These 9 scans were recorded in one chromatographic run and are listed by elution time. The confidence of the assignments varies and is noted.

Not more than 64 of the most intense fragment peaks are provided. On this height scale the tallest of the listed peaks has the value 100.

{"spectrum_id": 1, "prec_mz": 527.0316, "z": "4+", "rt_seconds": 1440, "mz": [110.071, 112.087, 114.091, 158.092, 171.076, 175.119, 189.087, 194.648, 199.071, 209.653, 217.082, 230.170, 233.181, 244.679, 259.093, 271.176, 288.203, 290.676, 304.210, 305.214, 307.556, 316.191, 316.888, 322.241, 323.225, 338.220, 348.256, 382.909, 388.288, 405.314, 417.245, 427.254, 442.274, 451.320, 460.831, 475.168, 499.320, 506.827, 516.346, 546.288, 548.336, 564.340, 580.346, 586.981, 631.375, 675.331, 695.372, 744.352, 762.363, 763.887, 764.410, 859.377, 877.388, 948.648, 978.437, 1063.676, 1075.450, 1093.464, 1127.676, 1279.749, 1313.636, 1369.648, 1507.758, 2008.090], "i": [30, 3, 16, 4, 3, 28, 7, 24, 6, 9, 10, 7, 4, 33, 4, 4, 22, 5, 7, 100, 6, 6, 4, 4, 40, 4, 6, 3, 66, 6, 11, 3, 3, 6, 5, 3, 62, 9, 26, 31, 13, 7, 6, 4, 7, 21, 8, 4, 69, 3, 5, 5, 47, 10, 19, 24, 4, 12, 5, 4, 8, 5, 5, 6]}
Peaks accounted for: 175.119: y1+ +R; 288.203: y2+ +I; 417.245: y3+ +E; 546.288: y4+ +E; 675.331: y5+ +E; 762.363: y6+ +S; 877.388: y7+ +D; 978.437: y8+ +T; 1093.464: y9+ +D; 580.346: b2+ +(tmtpro)-KM(ox); 290.676: b2++; 506.827: b3++ +K(tmtpro); 338.220: b3+++; 1127.676: b4+ +D; 564.340: b4++; 158.092: y1-NH3+; 271.176: y2-NH3+; 744.352: y6-H2O+; 859.377: y7-H2O+; 1075.450: y9-H2O+; 1507.758: y10-H2O+; 516.346: b2-CH4SO+; 948.648: b3-CH4SO+; 1063.676: b4-CH4SO+; 1279.749: b6-CH4SO+; 405.314: a1+; 475.168: internal SEEE; 695.372: internal M(ox)K(tmtpro)D; 764.410: internal K(tmtpro)DTD; 112.087: immonium R-NH3; 305.214: intact tag
Proposed peptide: (tmtpro)-KM(ox)K(tmtpro)DTDSEEEIR
ID confidence: medium
Could also be: K(tmtpro)M(ox)K(tmtpro)DTDSEEEIR - very low
Localization is not certain.

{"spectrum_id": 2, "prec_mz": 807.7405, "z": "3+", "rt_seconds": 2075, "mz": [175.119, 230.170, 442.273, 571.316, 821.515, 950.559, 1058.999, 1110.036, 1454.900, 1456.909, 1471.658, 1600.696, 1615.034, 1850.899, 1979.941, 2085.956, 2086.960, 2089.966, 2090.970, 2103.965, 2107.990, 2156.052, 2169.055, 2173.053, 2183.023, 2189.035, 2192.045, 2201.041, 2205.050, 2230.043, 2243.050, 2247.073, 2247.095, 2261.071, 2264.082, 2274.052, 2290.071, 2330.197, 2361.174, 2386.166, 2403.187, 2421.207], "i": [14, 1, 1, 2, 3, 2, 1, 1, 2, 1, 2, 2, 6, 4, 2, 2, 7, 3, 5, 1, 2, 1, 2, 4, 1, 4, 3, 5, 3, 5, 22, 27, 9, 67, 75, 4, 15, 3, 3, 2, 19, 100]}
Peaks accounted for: 175.119: y1+ +R; 821.515: y4+ +VK(tmtpro)D; 950.559: y5+ +E; 1850.899: y12+; 1979.941: y13+ +E; 442.273: b1+ +(tmtpro)-H; 571.316: b2+ +E; 1471.658: b9+; 1600.696: b10+ +E; 2247.095: b13+ +VK(tmtpro)D; 2421.207: parent+
Proposed peptide: (tmtpro)-HELQANC(cam)YEEVK(tmtpro)DR plus a sodium ion in place of a proton (+21.982 Da), site not determined
ID confidence: low

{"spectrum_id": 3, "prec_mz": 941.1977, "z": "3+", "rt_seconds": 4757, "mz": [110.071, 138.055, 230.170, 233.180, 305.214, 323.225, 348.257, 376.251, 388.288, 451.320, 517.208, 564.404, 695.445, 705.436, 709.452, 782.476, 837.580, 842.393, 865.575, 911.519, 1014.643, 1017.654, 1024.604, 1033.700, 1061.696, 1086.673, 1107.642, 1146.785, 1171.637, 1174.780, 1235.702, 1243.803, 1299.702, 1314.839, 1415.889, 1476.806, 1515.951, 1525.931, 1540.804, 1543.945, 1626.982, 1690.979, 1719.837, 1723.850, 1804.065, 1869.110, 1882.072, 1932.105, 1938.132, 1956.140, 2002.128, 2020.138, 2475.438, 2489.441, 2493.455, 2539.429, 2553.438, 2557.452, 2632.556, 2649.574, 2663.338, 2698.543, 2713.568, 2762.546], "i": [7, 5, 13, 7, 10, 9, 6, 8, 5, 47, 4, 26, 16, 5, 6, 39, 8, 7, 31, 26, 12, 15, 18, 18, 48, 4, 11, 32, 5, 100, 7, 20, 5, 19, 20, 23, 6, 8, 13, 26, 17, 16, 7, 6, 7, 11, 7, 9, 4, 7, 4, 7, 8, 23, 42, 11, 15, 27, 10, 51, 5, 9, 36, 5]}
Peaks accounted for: 451.320: y1+ +K(tmtpro); 564.404: y2+ +I; 695.445: y3+ +M; 782.476: y4+ +S; 911.519: y5+ +E; 1024.604: y6+ +L; 1171.637: y7+ +M(ox); 1299.702: y8+ +Q; 376.251: b1+ +(tmtpro)-A; 865.575: b3+ +GK(tmtpro); 1061.696: b5+ +PV; 1174.780: b6+ +I; 1107.642: y7-CH4SO+; 1235.702: y8-CH4SO+; 348.257: a1+; 837.580: a3+; 1033.700: a5+; 1146.785: a6+; 305.214: intact tag
Proposed peptide: (tmtpro)-AGK(tmtpro)PVIC(cam)AN(deam)QM(ox)LESMIK(tmtpro) via the M+2 peak
ID confidence: low
Could also be: (tmtpro)-AGK(tmtpro)PVIC(cam)ANQM(ox)LESMIK(tmtpro) via the M+3 peak - very low
The extra dalton could be deamidation or an isotope peak.
Protein's organism: Rattus norvegicus

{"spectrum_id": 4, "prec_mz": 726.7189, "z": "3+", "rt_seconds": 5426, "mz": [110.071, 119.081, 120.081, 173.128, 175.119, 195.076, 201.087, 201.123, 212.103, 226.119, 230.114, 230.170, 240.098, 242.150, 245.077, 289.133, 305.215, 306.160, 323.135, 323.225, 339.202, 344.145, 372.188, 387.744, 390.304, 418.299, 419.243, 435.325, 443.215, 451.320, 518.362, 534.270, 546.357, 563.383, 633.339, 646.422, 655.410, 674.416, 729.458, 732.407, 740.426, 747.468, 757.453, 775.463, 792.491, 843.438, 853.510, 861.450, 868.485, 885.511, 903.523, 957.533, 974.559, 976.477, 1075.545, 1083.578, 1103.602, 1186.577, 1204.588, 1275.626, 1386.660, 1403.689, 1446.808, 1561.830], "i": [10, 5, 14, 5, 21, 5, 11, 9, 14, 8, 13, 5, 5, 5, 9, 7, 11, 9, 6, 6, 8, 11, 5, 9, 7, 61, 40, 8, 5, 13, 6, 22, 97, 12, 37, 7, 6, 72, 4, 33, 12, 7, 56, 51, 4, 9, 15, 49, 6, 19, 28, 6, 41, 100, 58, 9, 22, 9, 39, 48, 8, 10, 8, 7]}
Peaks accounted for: 175.119: y1+ +R; 306.160: y2+ +M; 419.243: y3+ +I; 534.270: y4+ +D; 633.339: y5+ +V; 732.407: y6+ +V; 861.450: y7+ +E; 976.477: y8+ +D; 1075.545: y9+ +V; 1204.588: y10+ +Q(deam); 1275.626: y11+ +A; 1403.689: y12+ +Q; 418.299: b1+ +(tmtpro)-L; 546.357: b2+ +Q; 674.416: b3+ +Q; 775.463: b4+ +T; 903.523: b5+ +Q; 974.559: b6+ +A; 1103.602: b7+ +Q(deam); 289.133: y2-NH3+; 843.438: y7-H2O+; 1186.577: y10-H2O+; 1386.660: y12-NH3+; 757.453: b4-H2O+; 885.511: b5-H2O+; 957.533: b6-NH3+; 390.304: a1+; 518.362: a2+; 646.422: a3+; 747.468: a4+; 201.087: internal AQ(deam); 212.103: internal QT-H2O; 230.114: internal QT; 245.077: internal DE; 344.145: internal Q(deam)VD; 443.215: internal VDEV; 305.215: intact tag
Proposed peptide: (tmtpro)-LQQTQAQ(deam)VDEVVDIMR
ID confidence: high
Mods: a TMTpro tag on the N-terminus and deamidation on Q7
Chemical formula: C86[13C]7H157N23[15N]2O32S
Share of listed intensity explained: 84%
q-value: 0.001
Protein's organism: Rattus norvegicus

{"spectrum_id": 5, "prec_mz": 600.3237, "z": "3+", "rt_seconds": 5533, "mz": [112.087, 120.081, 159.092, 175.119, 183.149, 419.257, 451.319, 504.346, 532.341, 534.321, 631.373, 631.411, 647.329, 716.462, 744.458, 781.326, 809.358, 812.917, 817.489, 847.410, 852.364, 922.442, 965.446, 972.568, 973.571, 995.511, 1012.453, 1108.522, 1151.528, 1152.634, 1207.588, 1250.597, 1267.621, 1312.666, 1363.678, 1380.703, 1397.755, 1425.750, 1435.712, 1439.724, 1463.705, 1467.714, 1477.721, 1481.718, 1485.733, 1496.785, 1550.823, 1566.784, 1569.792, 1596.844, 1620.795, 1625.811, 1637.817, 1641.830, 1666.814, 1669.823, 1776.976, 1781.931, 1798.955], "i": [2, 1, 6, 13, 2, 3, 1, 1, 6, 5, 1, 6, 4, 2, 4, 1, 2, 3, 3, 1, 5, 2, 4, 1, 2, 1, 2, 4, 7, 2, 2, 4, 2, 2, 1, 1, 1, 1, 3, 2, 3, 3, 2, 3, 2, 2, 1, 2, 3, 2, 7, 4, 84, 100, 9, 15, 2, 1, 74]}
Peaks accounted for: 175.119: y1+ +R; 647.329: y5+; 1267.621: y10+; 1380.703: y11+ +I; 419.257: b1+ +(tmtpro)-N; 532.341: b2+ +I; 631.411: b3+ +V; 817.489: b4+ +W; 1152.634: b7+ +IAE(na); 1312.666: b8+ +C(cam); 1425.750: b9+ +I; 1496.785: b10+ +A; 781.326: y6-NH3+; 852.364: y7-NH3+; 965.446: y8-NH3+; 1151.528: y9-NH3+; 1250.597: y10-NH3+; 1363.678: y11-NH3+; 504.346: a2+; 1397.755: a9+; 1798.955: parent+; 112.087: immonium R-NH3; 159.092: immonium W
Proposed peptide: (tmtpro)-NIVWIAEC(cam)IAQR with a sodium ion in place of a proton (+21.982 Da) (unlocalised)
ID confidence: fairly high
Protein's organism: Rattus norvegicus

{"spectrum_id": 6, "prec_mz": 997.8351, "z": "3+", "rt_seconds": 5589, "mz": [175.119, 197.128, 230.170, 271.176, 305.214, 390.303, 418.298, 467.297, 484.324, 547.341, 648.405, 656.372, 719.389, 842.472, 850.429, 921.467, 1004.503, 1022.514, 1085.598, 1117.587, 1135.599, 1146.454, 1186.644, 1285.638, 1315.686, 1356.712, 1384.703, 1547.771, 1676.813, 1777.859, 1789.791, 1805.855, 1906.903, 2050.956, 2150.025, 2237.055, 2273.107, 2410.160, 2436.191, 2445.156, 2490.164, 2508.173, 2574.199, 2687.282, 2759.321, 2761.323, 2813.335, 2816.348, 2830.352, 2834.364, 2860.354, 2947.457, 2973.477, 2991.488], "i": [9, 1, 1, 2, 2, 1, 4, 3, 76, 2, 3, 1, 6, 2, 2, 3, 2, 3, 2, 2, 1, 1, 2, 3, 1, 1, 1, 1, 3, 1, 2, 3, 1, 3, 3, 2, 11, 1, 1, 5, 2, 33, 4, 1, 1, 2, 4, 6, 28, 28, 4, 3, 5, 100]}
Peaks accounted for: nothing assigned
Proposed peptide: no confident match

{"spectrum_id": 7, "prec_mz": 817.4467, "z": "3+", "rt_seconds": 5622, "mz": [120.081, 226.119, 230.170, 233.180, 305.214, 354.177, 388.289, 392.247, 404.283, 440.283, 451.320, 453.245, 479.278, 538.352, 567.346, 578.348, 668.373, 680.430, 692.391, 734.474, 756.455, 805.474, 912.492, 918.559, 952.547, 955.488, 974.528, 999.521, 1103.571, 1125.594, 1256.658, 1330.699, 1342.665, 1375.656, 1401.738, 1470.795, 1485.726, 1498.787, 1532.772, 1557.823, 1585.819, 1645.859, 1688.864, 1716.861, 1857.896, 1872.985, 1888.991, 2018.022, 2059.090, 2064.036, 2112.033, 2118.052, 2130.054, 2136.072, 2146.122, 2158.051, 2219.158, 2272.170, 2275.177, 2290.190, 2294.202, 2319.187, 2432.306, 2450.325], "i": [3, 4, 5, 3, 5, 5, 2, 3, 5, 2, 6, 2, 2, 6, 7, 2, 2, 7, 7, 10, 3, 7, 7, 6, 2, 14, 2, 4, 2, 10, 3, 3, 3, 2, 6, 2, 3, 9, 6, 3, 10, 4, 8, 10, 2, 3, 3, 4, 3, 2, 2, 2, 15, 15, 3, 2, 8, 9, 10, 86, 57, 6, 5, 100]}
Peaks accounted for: 451.320: y1+ +K(tmtpro); 538.352: y2+ +S; 734.474: y4+ +PV; 952.547: y6+ +SM; 1103.571: y7+ +E(na); 1330.699: y9+ +NL; 1401.738: y10+ +A; 1532.772: y11+ +M; 1645.859: y12+ +L; 1872.985: y14+ +NL; 2059.090: y16+ +SV; 392.247: b1+ +(tmtpro)-S; 479.278: b2+ +S; 578.348: b3+ +V; 692.391: b4+ +N; 805.474: b5+ +L; 918.559: b6+ +L; 1498.787: b11+; 1585.819: b12+ +S; 1716.861: b13+ +M; 1470.795: a11+; 1557.823: a12+; 1688.864: a13+; 2450.325: parent+; 305.214: intact tag
Proposed peptide: (tmtpro)-SSVNLLMANLESMPVSK(tmtpro) plus a sodium ion in place of a proton (+21.982 Da), site not determined
ID confidence: fairly high
Protein's organism: Rattus norvegicus

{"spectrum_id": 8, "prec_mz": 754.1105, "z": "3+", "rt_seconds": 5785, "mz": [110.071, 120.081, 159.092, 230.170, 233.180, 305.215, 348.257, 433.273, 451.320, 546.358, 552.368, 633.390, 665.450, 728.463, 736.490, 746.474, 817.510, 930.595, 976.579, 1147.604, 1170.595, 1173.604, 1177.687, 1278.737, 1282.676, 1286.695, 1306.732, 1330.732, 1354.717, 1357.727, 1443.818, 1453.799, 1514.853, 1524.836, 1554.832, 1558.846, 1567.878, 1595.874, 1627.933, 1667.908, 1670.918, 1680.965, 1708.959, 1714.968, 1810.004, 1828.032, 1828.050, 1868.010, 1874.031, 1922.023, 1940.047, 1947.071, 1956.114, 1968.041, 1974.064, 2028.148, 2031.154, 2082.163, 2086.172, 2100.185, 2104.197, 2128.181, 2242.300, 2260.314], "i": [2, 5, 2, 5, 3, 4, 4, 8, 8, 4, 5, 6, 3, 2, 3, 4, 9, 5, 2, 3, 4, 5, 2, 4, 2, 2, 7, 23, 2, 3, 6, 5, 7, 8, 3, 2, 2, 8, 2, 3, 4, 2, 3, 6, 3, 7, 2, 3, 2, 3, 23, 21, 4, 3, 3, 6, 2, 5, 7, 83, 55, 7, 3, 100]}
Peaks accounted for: 451.320: y1+ +K(tmtpro); 552.368: y2+ +T; 665.450: y3+ +L; 736.490: y4+ +A; 1330.732: y9+; 1443.818: y10+ +L; 1514.853: y11+ +A; 1627.933: y12+ +I; 1714.968: y13+ +S; 1828.050: y14+ +L; 433.273: b1+ +(tmtpro)-Q; 546.358: b2+ +L; 633.390: b3+ +S; 746.474: b4+ +I; 817.510: b5+ +A; 930.595: b6+ +L; 1306.732: b9+ +PQE(na); 1453.799: b10+ +F; 1524.836: b11+ +A; 1595.874: b12+ +A; 1708.959: b13+ +L; 1810.004: b14+ +T; 728.463: b4-H2O+; 1278.737: a9+; 1567.878: a12+; 1680.965: a13+; 2260.314: parent+; 120.081: immonium F; 305.215: intact tag
Proposed peptide: (tmtpro)-QLSIALPQEFAALTK(tmtpro) and a sodium ion in place of a proton (+21.982 Da), position not fixed by the fragments
ID confidence: fairly high

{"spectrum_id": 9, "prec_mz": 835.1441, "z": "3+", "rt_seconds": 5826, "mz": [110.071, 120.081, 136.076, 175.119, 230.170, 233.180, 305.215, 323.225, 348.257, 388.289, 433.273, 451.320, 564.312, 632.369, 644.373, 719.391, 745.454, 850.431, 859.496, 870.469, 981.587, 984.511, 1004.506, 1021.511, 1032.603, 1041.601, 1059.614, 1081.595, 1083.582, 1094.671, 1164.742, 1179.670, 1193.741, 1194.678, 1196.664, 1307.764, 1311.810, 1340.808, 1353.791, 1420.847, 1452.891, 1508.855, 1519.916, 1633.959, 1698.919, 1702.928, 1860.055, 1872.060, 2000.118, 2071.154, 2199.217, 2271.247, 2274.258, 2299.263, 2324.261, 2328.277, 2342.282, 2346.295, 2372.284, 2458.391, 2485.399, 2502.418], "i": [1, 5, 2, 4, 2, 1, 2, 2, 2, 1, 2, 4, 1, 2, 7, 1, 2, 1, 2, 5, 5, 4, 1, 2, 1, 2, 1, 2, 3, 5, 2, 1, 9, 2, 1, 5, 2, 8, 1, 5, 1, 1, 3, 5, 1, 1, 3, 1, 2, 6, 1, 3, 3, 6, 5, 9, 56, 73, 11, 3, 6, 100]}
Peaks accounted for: nothing assigned
Proposed peptide: no confident match

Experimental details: The specimen is from Rattus norvegicus. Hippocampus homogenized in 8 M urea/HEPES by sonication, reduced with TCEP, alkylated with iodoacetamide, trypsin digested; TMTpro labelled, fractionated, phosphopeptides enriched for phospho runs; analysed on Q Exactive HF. The sample: material: hippocampus; time: aged (70 weeks old at start); tmt mix: ethanol gavage and water gavage rats; fraction: 15. The sample was digested using trypsin. Run on Q Exactive HF.